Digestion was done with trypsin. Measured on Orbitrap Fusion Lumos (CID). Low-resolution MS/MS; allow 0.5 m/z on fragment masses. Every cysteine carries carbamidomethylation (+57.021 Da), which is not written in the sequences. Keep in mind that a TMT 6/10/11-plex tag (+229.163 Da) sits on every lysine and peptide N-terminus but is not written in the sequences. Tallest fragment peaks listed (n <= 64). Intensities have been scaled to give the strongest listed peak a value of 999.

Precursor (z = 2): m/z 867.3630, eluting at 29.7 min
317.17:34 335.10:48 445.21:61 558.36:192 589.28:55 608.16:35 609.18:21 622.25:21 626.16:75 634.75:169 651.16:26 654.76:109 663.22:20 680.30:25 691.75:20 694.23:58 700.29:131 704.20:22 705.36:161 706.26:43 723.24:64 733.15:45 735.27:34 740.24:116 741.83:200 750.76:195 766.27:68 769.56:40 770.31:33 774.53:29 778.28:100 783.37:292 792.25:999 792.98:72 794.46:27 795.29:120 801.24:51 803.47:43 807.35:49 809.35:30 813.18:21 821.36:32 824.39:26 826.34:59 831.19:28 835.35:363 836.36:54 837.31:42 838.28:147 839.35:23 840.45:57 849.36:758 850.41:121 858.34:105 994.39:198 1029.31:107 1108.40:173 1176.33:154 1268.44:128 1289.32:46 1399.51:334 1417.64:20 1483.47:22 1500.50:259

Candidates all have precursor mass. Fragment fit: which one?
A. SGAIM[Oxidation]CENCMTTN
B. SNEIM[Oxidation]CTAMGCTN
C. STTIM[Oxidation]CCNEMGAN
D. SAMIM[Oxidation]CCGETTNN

(A)
b and y ions with a match: 16 for A, 3 for B, 3 for C and 3 for D.

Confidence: firm
Peaks accounted for:
- 317.17: b1
- 335.10: y3
- 445.21: b3
- 558.36: b4
- 608.16: y5-H2O
- 626.16: y5
- 705.36: b5
- 706.26: b5 13C
- 723.24: y6-NH3
- 740.24: y6
- 858.34: prec-H2O(2+)
- 994.39: b7
- 1029.31: y8
- 1108.40: b8
- 1176.33: y9
- 1268.44: b9
- 1289.32: y10
- 1399.51: b10
- 1483.47: b11-NH3
- 1500.50: b11